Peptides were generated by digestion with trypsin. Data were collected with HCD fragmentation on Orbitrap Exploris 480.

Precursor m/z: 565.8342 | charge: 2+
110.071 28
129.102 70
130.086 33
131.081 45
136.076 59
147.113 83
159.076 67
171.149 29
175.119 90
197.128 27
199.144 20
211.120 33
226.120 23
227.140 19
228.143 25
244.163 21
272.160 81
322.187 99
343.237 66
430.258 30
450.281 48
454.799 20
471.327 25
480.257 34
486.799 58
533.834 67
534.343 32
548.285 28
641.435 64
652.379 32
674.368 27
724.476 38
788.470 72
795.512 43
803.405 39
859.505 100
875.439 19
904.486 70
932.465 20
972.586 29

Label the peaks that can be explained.
mz,ion
147.113,y1 +K
343.237,y3 +PV
471.327,y4 +K
641.435,y6 +GL
788.470,y7 +M(+15.99)
859.505,y8 +A
430.258,y8^2+
972.586,y9 +L
486.799,y9^2+
159.076,b2 +SA
272.160,b3 +L
129.102,y1-18
130.086,y1-17
724.476,y7-64
795.512,y8-64
454.799,y9-64^2+
131.081,a2
244.163,a3
533.834,precursor-64^2+
197.128,internal-PV

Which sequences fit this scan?
SALAM(+15.99)GLKPVK (99%)

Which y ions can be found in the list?
y1, y3, y4, y6, y7, y8 and y9.